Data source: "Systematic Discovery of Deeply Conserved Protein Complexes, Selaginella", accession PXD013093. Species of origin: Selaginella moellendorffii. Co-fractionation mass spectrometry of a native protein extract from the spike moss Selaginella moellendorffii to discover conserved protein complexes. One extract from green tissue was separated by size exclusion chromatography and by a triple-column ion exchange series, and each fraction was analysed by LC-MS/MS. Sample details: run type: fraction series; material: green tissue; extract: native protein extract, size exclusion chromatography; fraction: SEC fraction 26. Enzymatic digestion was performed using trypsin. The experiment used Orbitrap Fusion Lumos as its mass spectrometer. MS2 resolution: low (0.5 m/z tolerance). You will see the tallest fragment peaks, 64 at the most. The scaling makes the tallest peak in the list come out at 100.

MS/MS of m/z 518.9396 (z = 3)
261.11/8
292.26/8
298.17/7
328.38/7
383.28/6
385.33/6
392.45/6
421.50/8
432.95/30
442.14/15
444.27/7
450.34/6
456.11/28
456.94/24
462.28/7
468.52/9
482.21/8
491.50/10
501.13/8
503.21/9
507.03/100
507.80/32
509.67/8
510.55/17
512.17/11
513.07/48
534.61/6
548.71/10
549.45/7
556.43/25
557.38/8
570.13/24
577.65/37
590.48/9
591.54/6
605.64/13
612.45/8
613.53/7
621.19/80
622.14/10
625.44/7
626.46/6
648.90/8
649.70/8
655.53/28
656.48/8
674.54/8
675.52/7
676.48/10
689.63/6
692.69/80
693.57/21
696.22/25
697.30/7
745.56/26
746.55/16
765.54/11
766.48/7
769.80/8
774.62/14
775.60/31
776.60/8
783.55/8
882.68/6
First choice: QWSGAIASVVGNTHK - confident
Theoretical neutral mass: 1553.7950 Da | Intensity explained: 23% | Protein: Laminin G domain-containing protein (SELMODRAFT_421556, D8SFM7) | Position in protein: 228-242
Fragment ions: 621.19: y13++, 577.65: y12++, 655.53: y6, 556.43: y5, 512.17: b5-H2O, 548.71: y11++, 491.50: b10-H2O++, 482.21: y4-NH3, 557.38: y5 isotope, 656.48: y6 isotope, 421.50: y8++, 298.17: b2-NH3